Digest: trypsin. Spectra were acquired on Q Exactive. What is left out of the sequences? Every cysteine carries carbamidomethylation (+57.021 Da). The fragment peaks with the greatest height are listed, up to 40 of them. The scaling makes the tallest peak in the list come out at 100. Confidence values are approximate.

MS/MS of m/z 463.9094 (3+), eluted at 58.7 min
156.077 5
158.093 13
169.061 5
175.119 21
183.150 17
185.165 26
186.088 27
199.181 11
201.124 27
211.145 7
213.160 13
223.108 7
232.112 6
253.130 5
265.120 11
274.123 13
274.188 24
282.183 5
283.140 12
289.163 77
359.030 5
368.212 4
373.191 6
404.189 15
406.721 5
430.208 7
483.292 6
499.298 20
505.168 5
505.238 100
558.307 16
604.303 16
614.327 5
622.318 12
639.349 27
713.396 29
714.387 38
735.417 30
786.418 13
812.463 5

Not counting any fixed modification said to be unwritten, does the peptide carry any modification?
Modifications to report: none.

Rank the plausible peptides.
DIKPANFVTDGGR, almost certain, 99%

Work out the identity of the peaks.
158.093	y1-NH3
175.119	y1
186.088	int AN
201.124	a2
283.140	int PAN
289.163	y3
404.189	y4
430.208	int PANF
505.238	y5
604.303	y6
622.318	b6-NH3
639.349	b6
786.418	b7

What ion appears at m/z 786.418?
m/z 786.418 is identified as b7, representing the first 7 residues (DIKPANF), charge 1+.